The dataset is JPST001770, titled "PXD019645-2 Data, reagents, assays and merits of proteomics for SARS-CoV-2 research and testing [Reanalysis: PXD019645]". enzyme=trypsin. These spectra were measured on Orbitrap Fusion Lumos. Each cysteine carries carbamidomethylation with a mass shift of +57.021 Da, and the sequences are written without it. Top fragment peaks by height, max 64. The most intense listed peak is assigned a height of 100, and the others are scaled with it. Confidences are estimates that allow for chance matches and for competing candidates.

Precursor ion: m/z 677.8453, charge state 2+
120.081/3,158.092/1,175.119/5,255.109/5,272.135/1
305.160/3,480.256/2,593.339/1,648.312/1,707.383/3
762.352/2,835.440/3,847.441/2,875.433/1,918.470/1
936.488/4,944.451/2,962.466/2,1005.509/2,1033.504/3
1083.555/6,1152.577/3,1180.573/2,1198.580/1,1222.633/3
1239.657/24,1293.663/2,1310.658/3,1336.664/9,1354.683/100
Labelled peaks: 120.081 is imm F; 158.092 is y1-NH3; 175.119 is y1; 255.109 is b2-NH3; 272.135 is b2; 305.160 is y2-NH3; 480.256 is y4; 593.339 is y5; 648.312 is b5; 707.383 is y6; 762.352 is b6; 835.440 is y7; 847.441 is a7; 875.433 is b7; 918.470 is y8-H2O; 936.488 is y8; 944.451 is b8-H2O; 962.466 is b8; 1005.509 is a9; 1033.504 is b9; 1083.555 is y9; 1152.577 is a10; 1180.573 is b10; 1222.633 is y10-NH3; 1239.657 is y10; 1354.683 is precursor
First choice: DRFTQNLSAFR (near certain, 99%)
Mods: none | Calculated mass: 1353.6789 Da | Mass error: -2.1 ppm